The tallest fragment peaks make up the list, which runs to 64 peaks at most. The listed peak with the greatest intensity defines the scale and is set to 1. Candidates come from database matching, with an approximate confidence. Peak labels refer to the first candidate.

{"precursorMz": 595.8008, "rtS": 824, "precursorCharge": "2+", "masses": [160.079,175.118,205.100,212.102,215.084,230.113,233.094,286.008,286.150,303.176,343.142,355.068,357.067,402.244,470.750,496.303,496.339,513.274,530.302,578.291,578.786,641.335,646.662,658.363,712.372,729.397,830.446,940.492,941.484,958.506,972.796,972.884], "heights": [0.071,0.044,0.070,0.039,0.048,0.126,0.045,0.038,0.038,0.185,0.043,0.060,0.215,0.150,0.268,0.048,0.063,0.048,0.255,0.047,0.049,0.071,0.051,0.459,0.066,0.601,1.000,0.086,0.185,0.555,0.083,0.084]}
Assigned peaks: 175.118 y1, 205.100 a2, 212.102 internal-TQ-H2O, 215.084 b2-H2O, 230.113 internal-TQ, 233.094 b2, 286.150 y2-NH3, 303.176 y2, 343.142 b3-H2O, 402.244 y3, 470.750 y8-H2O++, 513.274 y4-NH3, 530.302 y4, 641.335 y5-NH3, 658.363 y5, 712.372 y6-NH3, 729.397 y6, 830.446 y7, 940.492 y8-H2O, 941.484 y8-NH3, 958.506 y8
Proposed peptide: MTQTAQQVQR, 99%
Formula: C47H83N17O17S | Explained intensity: 84% | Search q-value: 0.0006 | From protein: Dynein heavy chain (SS50377_10599, V6M6R8) | Location: 2518-2527 | Protein's organism: Spironucleus salmonicida | Residues whose order the peaks leave open: M1-T2

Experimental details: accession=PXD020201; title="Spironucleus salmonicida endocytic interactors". Biological source: Spironucleus salmonicida. Recorded for this sample: extract: native anti-HA co-immunoprecipitation eluate. The peptides come from proteins digested with trypsin. Instrument = Orbitrap Fusion Lumos.